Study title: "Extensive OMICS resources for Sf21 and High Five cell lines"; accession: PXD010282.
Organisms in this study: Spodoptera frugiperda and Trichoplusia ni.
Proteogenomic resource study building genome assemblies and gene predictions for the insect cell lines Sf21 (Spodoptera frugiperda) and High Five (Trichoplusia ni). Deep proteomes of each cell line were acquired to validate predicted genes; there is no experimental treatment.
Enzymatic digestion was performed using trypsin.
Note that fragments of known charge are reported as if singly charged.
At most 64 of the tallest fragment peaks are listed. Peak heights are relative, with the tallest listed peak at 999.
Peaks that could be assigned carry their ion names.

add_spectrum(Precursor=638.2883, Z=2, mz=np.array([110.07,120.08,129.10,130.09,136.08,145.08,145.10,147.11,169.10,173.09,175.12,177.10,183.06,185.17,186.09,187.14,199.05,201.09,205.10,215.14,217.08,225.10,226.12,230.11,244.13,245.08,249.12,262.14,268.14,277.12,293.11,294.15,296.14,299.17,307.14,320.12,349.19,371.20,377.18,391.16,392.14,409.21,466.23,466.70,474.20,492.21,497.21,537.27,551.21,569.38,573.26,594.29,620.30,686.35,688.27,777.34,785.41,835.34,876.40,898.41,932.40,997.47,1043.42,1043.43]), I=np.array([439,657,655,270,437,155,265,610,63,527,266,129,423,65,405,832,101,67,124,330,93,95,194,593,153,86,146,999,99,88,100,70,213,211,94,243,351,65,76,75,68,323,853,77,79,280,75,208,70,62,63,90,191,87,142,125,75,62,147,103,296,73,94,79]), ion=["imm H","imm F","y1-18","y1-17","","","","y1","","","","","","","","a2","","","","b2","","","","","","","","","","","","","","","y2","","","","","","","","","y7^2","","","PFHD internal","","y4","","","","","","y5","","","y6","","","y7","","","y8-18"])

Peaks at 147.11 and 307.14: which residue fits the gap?
The gap comes to 160.03. The residue that fits is cysteine (C) with carbamidomethylation, residue mass 160.03.

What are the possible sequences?
1. TLEPFHDEC(cam)K, probability 99%

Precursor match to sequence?
The m/z should be 638.2873 in theory, so the error is +1.5 ppm.

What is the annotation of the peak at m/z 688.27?
m/z 688.27 is assigned as y5, that is, the last 5 residues (HDECK), charge 1+.